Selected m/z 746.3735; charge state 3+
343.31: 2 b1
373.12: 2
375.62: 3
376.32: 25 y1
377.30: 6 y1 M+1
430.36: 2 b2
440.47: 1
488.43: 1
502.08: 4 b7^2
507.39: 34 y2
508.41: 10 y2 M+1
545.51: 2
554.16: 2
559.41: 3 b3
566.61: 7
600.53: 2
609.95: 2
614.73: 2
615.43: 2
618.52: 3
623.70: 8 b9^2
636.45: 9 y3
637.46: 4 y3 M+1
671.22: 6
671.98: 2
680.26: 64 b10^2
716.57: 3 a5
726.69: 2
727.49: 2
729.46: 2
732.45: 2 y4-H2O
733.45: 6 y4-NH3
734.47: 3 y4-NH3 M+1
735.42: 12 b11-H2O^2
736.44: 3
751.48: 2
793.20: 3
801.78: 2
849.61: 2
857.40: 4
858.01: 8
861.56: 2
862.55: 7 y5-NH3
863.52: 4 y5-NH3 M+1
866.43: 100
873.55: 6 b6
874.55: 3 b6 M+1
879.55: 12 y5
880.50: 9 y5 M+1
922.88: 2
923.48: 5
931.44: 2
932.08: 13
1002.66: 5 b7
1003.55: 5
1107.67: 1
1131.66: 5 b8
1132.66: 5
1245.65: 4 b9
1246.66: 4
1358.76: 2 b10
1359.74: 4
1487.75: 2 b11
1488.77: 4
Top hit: (+229.16)-LSEGQEEENLENEMK(+229.16) - 0.99
PTMs: a TMT 6/10/11-plex tag on the N-terminus and a TMT 6/10/11-plex tag on K15
Mass error: +2.3 ppm
Share of listed intensity explained: 55%
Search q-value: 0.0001
Protein match: Rab GTPase-binding effector protein 1 (RABEP1, Q15276)
Residues: 161-175
Residues whose order the peaks leave open: G4-E6

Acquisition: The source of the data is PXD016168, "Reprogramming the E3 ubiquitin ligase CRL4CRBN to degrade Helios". Material from Homo sapiens was analysed. Sample conditions: run type: fraction series; strain: Jurkat; material: cells; health: T-cell acute lymphoblastic leukemia cell line; time: 4 hours; tmt channels: vehicle (DMSO) x3, ALV1 1 µM, ALV2 1 µM; fraction: 19. Proteolysis was carried out with trypsin. Instrument = Orbitrap Fusion Lumos; fragmentation = CID. Fragments were measured at unit resolution, so match them within 0.5 m/z.